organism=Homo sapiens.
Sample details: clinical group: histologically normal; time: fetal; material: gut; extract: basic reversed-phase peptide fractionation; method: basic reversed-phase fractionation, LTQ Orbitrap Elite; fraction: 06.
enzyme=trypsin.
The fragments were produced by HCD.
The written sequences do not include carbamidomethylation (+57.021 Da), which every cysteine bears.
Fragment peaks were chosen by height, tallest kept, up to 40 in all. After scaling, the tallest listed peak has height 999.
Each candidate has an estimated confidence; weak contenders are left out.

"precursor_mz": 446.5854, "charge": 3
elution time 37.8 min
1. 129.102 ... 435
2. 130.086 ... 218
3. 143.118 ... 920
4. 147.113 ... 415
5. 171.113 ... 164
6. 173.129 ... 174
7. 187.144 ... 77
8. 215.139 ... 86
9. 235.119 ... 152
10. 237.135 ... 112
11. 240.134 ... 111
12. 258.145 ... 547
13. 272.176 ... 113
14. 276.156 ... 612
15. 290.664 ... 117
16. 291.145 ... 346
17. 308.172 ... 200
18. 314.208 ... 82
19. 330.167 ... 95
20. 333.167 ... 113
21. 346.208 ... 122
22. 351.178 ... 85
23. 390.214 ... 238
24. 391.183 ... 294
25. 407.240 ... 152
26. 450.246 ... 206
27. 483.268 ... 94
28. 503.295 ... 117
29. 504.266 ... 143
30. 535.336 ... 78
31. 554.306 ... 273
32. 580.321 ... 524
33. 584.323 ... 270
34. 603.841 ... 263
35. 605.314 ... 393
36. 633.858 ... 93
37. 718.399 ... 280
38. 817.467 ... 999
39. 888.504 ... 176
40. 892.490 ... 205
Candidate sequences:
1. [Carbamyl]-AVHVAVLTIDEK, probability 0.99
Mods: carbamylation on the N-terminus
Calculated mass: 1336.7351 Da
Matched intensity: 73%
Bonds covered: 9 of 11
Protein match: Alpha-1-antitrypsin-related protein (SERPINA2, P20848)
Location: 359-370
Protein's organism: Homo sapiens
Order not shown by the fragments: A1-H3
Peak identities: 129.102 is y_1-H2O+; 130.086 is y_1-NH3+; 143.118 is internal VA-CO; 147.113 is y_1+; 171.113 is internal VA; 187.144 is internal LT-CO; 215.139 is internal LT; 237.135 is internal VH; 258.145 is y_2-H2O+; 276.156 is y_2+; 308.172 is internal HVA; 314.208 is internal VLT; 330.167 is internal TID; 333.167 is b_3-H2O+; 351.178 is b_3+; 391.183 is y_3+; 407.240 is internal VHVA; 450.246 is b_4+; 504.266 is y_4+; 554.306 is y_10-NH3++; 603.841 is y_11-NH3++; 605.314 is y_5+; 718.399 is y_6+; 817.467 is y_7+; 888.504 is y_8+